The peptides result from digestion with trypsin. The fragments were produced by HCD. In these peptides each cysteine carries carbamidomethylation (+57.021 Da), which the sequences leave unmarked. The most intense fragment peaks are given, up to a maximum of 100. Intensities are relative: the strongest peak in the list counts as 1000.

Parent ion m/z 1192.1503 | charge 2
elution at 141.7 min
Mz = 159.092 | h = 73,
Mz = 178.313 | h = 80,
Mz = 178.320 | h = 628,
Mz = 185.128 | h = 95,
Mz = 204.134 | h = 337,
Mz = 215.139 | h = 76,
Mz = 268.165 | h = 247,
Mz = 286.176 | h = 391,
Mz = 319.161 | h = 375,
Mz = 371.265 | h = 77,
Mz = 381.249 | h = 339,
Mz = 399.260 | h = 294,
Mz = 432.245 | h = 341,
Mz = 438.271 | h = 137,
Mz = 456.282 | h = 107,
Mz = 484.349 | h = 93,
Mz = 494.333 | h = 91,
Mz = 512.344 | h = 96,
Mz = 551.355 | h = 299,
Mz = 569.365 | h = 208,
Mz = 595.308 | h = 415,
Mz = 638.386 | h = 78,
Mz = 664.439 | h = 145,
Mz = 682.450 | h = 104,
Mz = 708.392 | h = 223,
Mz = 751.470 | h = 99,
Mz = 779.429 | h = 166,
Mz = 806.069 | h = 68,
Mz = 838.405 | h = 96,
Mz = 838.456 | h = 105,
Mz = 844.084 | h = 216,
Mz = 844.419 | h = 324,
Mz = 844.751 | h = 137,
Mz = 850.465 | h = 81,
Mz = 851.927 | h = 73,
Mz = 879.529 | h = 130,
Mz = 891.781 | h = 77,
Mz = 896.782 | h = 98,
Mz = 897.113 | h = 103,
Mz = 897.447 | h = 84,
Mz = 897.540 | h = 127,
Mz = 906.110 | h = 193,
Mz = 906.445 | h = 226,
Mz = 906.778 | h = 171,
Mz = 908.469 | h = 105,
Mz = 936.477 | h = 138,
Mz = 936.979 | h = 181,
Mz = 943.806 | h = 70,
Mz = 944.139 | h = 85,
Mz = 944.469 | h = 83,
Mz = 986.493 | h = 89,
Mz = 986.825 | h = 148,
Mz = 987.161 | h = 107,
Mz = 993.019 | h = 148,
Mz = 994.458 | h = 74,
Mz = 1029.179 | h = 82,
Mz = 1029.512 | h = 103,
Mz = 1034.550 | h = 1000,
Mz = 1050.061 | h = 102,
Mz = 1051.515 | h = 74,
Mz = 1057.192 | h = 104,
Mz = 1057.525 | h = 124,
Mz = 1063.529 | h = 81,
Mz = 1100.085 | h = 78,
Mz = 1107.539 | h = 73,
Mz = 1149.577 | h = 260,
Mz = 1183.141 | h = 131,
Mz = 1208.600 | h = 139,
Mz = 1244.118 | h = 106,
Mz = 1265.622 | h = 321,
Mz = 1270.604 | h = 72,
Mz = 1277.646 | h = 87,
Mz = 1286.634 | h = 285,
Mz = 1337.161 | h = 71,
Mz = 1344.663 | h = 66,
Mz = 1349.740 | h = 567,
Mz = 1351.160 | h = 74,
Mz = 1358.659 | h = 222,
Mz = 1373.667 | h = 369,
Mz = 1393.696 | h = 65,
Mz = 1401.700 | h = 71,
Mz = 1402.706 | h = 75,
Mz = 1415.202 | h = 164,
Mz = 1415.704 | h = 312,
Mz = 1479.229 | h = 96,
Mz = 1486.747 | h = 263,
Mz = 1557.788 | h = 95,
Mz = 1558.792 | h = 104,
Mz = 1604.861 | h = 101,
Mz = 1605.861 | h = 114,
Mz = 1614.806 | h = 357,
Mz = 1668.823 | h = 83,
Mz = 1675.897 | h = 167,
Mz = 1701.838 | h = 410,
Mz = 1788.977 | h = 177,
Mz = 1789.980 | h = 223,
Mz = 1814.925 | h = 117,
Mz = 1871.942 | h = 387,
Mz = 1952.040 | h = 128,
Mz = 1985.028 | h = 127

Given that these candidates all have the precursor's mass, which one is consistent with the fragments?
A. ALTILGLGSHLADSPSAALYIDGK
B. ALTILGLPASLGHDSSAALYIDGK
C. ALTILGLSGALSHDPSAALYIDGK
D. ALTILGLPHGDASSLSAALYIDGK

The answer is C. Matching the b and y ions to the spectrum gives 28 for A, 25 for B, 34 for C and 25 for D.

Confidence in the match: 0.99
Peak identities: 204.134 (y2), 319.161 (y3), 432.245 (y4), 595.308 (y5), 708.392 (y6), 779.429 (y7), 850.465 (y8), 1034.550 (y10), 1149.577 (y11), 1286.634 (y12), 1373.667 (y13), 1486.747 (y14), 1557.788 (y15), 1614.806 (y16), 1701.838 (y17), 1814.925 (y18), 1871.942 (y19), 936.477 (y19++), 1985.028 (y20), 993.019 (y20++), 1100.085 (y22++), 185.128 (b2), 286.176 (b3), 399.260 (b4), 512.344 (b5), 569.365 (b6), 682.450 (b7), 897.540 (b10), 1349.740 (b14), 1604.861 (b17), 1675.897 (b18), 838.456 (b18++), 1788.977 (b19), 1952.040 (b20), 268.165 (b3-H2O), 381.249 (b4-H2O), 494.333 (b5-H2O), 551.355 (b6-H2O), 664.439 (b7-H2O), 751.470 (b8-H2O), 879.529 (b10-H2O), 371.265 (a4), 484.349 (a5), 1183.141 (precursor-H2O++), 215.139 (internal LT), 936.979 (y19++ 13C), 1558.792 (y15 13C), 1605.861 (b17 13C), 1789.980 (b19 13C)